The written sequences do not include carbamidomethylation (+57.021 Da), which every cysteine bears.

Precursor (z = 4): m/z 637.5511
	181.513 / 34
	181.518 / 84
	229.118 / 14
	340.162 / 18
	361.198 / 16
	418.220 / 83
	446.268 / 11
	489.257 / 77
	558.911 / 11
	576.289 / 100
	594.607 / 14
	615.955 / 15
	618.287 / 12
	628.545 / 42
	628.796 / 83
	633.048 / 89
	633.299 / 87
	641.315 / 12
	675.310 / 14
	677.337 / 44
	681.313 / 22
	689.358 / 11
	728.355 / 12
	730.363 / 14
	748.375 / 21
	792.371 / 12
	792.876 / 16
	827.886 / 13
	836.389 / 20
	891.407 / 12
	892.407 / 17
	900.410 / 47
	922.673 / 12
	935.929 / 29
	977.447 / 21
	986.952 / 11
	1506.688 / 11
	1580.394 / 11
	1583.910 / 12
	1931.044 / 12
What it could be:
#1 IDLKDGEKFFCTESEATSAGWR (fairly high, 90%)
PTMs: only the fixed ones | Elemental formula: C111H167N29O38S | Mass error: +0.2 ppm | Matched intensity: 57% | Bonds covered: 8 of 21 | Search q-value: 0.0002 | Protein match: TNase-like domain-containing protein (CHLRE_01g048150v5, A0A2K3E7W0) | Position in protein: 265-286 | Protein's organism: Chlamydomonas reinhardtii | Observed mass: 2546.175 Da
What each peak is:
mz,ion
576.29,y5
633.05,p-H2O⁴⁺
633.30,p-NH3⁴⁺
418.22,y3
489.26,y4
900.41,b15²⁺
677.34,y6
935.93,b16²⁺
748.38,y7
977.45,b17-H2O²⁺
792.88,b13²⁺ isotope
361.20,y2
229.12,b2
730.36,y7-H2O
792.37,b13²⁺
891.41,b15-H2O²⁺

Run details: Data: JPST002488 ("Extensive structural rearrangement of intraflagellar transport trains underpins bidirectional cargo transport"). The sample material stems from Chlamydomonas reinhardtii. Digested with trypsin. Acquisition instrument: Orbitrap Eclipse.